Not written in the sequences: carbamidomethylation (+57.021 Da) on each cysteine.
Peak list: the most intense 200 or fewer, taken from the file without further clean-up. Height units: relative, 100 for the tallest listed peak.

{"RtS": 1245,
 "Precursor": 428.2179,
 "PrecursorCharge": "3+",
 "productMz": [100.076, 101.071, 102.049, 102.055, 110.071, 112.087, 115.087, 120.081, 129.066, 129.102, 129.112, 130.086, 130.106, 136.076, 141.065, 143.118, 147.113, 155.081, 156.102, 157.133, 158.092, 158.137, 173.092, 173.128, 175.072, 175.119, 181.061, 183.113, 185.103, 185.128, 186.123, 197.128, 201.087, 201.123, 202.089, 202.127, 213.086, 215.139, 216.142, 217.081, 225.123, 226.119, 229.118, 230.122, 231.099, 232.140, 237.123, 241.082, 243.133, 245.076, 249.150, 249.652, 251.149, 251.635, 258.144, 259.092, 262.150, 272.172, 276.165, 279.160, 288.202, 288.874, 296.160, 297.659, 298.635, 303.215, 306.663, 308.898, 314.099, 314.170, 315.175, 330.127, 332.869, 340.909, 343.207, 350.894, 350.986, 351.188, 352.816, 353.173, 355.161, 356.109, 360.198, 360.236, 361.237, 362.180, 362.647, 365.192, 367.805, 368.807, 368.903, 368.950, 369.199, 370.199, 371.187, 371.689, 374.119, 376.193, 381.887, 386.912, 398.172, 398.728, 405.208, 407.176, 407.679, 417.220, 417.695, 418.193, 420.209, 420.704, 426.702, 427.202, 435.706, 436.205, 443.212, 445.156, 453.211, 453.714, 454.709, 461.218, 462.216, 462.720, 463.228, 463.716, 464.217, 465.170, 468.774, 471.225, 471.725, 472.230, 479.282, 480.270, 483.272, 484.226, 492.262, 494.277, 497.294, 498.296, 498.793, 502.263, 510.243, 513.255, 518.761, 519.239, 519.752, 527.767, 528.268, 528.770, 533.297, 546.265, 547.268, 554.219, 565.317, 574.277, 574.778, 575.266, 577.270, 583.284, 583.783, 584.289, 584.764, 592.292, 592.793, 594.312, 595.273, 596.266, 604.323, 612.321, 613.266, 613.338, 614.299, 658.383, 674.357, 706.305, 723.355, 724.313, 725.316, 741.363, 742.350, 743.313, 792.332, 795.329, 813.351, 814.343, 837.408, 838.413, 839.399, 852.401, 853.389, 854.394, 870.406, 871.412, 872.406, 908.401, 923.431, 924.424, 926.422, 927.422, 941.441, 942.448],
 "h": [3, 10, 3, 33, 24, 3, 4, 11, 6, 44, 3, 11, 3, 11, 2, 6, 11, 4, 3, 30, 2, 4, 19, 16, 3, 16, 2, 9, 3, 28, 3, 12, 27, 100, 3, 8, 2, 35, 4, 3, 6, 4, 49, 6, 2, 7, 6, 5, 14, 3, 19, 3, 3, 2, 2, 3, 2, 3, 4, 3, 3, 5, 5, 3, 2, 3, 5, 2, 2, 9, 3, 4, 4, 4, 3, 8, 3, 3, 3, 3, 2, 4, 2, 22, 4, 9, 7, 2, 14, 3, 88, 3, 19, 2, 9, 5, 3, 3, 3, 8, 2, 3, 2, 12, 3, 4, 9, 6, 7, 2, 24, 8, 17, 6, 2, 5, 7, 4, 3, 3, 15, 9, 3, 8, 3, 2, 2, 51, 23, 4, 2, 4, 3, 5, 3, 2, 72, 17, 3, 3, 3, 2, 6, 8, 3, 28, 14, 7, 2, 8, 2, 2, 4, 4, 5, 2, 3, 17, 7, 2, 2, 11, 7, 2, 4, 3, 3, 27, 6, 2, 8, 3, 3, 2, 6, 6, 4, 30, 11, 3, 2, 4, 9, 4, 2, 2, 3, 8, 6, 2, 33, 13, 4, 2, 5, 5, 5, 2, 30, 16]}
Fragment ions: a2 201.123; y4 497.294; y8²⁺ 471.225; b2 229.118; y1-H2O 129.102; internal-EL-CO 215.139; imm E 102.055; y7 870.406; y8 941.441; internal-LA-CO 157.133; y6 741.363; internal-LA 185.128; y9²⁺ 527.767; internal-AE 201.087; y5 612.321; imm H 110.071; y8²⁺+i 471.725; y3 360.236; internal-AE-CO 173.092; y4²⁺ 249.150; y10-H2O²⁺ 583.284; y7²⁺ 435.706; y4+i 498.296; y8+i 942.448; internal-EL 243.133; y9²⁺+i 528.268; y7+i 871.412; y1 147.113; y10²⁺ 592.292; y1-NH3 130.086; internal-ELA 314.170; y6-H2O²⁺ 362.180; y6²⁺ 371.187; a2+i 202.127; y7-H2O 852.401; y10-H2O²⁺+i 583.783; y10²⁺+i 592.793; y9²⁺+2i 528.770; y6-H2O 723.355; y7²⁺+i 436.205; b2+i 230.122; y9-H2O²⁺ 518.761; internal-EL-H2O 225.123; y8-H2O 923.431; internal-AEED 445.156; internal-ELA-H2O 296.160; y5²⁺ 306.663; internal-EE-H2O 241.082; y6²⁺+i 371.689; y8²⁺+2i 472.230; y4-NH3 480.270; internal-EL-CO+i 216.142; internal-EED-H2O 356.109; internal-AEE 330.127; y3+i 361.237; internal-LA-CO+i 158.137; imm R-NH3 112.087; y4²⁺+i 249.652; y1-H2O+i 130.106; internal-ED-CO 217.081; y2 303.215; y5-H2O²⁺ 297.659; internal-EED 374.119; internal-ELA+i 315.175; y3-NH3 343.207; internal-HGR 351.188; internal-EE 259.092; internal-AE+i 202.089; internal-ED 245.076; imm R 129.112; y5-H2O 594.312; internal-EE-CO 231.099; internal-ELAE 443.212; y10-H2O²⁺+2i 584.289; y4-H2O 479.282
Top candidate: VELAEEDHGRK (0.99)
PTMs: none
Precursor error: +0.4 ppm
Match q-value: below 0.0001
Protein match: Serine/threonine-protein kinase WNK2 (WNK2, Q9Y3S1)
Residues the ladder does not order: none

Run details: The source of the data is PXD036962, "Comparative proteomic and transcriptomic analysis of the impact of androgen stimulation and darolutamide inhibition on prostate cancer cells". Source species: Homo sapiens. Recorded for this sample: strain: VCaP; material: prostate cancer cell line. The sample was digested using trypsin. Mass spectrometer Q Exactive Plus, fragmentation HCD.